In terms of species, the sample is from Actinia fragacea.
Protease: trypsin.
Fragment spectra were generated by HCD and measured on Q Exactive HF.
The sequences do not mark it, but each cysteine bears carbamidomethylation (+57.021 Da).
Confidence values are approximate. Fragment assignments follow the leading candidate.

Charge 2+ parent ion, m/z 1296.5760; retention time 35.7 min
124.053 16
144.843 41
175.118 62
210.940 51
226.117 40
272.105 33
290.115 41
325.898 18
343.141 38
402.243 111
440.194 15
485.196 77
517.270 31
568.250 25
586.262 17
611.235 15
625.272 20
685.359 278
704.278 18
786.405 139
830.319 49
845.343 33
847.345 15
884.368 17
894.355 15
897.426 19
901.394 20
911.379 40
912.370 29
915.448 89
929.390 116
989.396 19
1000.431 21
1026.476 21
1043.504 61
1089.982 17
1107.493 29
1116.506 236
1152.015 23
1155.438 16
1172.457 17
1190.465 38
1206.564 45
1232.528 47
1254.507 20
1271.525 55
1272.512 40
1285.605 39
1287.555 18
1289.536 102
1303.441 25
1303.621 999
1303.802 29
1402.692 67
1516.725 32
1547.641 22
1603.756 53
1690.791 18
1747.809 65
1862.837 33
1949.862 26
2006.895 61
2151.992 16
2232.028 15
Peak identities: y1 (175.118); internal-PQ (226.117); b3-H2O (272.105); b3 (290.115); b4-H2O (343.141); y3 (402.243); b5-H2O (440.194); internal-PQGSD (485.196); y4 (517.270); b6-H2O (568.250); b6 (586.262); b7-H2O (625.272); y6 (685.359); y7 (786.405); b9 (845.343); y8 (915.448); b11 (989.396); y9-NH3 (1026.476); y9 (1043.504); y21-H2O^2 (1107.493); y21^2 (1116.506); y22^2 (1152.015); b13-H2O (1172.457); b13 (1190.465); y10 (1206.564); b14-H2O (1271.525); b14-NH3 (1272.512); y11-H2O (1285.605); b14 (1289.536); y11 (1303.621); y12 (1402.692); y13 (1516.725); y14 (1603.756); y15 (1690.791); y16 (1747.809); y17 (1862.837); y18 (1949.862); y19 (2006.895)
Call: MGTAPQGSDGSSNVPYQETPADQVR
Match confidence: confident
Modified residues: none; Formula: C106H166N32O42S; Cleavages seen: 19 of 24; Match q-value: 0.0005